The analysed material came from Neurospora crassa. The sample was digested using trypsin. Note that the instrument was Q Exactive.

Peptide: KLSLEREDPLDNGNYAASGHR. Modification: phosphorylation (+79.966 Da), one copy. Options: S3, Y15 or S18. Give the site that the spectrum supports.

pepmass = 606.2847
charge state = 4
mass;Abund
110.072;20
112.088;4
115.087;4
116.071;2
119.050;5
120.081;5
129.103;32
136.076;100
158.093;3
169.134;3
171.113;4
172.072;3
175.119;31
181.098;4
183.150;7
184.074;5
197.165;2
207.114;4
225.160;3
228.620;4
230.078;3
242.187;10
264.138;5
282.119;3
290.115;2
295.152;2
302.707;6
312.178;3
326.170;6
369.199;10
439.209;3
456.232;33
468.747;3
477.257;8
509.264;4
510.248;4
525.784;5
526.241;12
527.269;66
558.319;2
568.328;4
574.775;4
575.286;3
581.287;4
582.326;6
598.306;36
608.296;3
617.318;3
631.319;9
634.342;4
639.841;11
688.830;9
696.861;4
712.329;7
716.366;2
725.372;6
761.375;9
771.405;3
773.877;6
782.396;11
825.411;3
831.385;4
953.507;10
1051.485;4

What is seen for b8(2+) at 526.241, b11(2+) at 688.830 and y7 at 761.375 fits S3 and does not fit Y15. Localization to S3 is in line with y4 at 456.232, y5 at 527.269 and y6 at 598.306; localization to S18 is not. site: S3 | peptide: KLS(+79.97)LEREDPLDNGNYAASGHR.

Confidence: near certain
Ion assignments: 175.119 is y1, 312.178 is y2, 369.199 is y3, 456.232 is y4, 228.620 is y4(2+), 527.269 is y5, 264.138 is y5(2+), 598.306 is y6, 761.375 is y7, 242.187 is b2, 1051.485 is b8, 526.241 is b8(2+), 574.775 is b9(2+), 631.319 is b10(2+), 688.830 is b11(2+), 831.385 is b14(2+), 158.093 is y1-NH3, 295.152 is y2-NH3, 439.209 is y4-NH3, 509.264 is y5-H2O, 510.248 is y5-NH3, 581.287 is y6-NH3, 225.160 is b2-NH3, 953.507 is b8-H3PO4, 477.257 is b8-H3PO4(2+), 525.784 is b9-H3PO4(2+), 582.326 is b10-H3PO4(2+), 639.841 is b11-H3PO4(2+), 696.861 is b12-H3PO4(2+), 725.372 is b13-H3PO4(2+), 782.396 is b14-H3PO4(2+), 172.072 is internal-NG, 230.078 is internal-DN, 282.119 is internal-SGH, 326.170 is internal-DPL, 110.072 is immonium H, 112.088 is immonium R-NH3, 136.076 is immonium Y